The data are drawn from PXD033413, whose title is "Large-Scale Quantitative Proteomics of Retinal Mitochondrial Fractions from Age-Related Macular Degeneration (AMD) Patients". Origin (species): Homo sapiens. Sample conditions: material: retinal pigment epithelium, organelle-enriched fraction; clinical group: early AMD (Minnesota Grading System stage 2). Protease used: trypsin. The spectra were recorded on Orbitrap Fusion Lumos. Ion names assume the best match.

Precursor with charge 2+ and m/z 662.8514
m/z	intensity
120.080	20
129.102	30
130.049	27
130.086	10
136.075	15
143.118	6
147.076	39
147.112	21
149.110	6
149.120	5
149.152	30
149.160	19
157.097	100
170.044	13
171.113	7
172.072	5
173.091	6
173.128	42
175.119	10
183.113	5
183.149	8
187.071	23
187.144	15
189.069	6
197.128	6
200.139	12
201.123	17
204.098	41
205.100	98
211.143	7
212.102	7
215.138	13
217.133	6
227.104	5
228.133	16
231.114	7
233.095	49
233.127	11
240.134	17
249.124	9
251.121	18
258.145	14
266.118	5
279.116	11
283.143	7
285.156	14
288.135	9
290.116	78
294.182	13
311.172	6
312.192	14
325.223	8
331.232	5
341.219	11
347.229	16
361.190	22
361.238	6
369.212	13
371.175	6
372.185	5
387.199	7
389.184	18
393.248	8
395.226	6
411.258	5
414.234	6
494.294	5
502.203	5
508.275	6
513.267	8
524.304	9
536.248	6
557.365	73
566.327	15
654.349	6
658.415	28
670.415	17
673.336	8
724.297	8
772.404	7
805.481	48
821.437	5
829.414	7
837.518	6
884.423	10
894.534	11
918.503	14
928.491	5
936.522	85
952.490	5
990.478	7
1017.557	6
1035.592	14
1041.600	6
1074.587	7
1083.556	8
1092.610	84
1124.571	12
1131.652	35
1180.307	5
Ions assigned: y(1) +K = 147.112 | y(3) +TV = 347.229 | y(5) +PL = 557.365 | y(6) +T = 658.415 | y(7) +F = 805.481 | y(8) +M = 936.522 | y(9) +V = 1035.592 | y(10) +G = 1092.610 | b(2) +TM = 233.095 | b(3) +G = 290.116 | b(4) +V = 389.184 | y(1)-H2O = 129.102 | y(1)-NH3 = 130.086 | y(8)-H2O = 918.503 | b(4)-H2O = 371.175 | a(2) = 205.100 | a(4) = 361.190 | internal MGV = 288.135 | internal TPL-H2O = 294.182 | internal TPL = 312.192 | internal PLTV = 411.258 | imm F = 120.080
Possible sequences:
  TMGVMFTPLTVK (prob. 99%)
Modified residues: none
Formula: C60H101N13O16S2
Precursor mass error: -3.6 ppm
Protein's organism: Homo sapiens
Measured neutral mass: 1323.688 Da
Order not shown by the fragments: T1-M2, P8-L9, T10-V11
Probable co-eluting peptide: GVTIASGGVLPNIHPELLAK, charge 3, m/z 662.72; its peaks: b(2) = 157.097 | b(3) = 258.145 | y(3) = 331.232 | y(6) = 670.415 | y(10) = 1131.652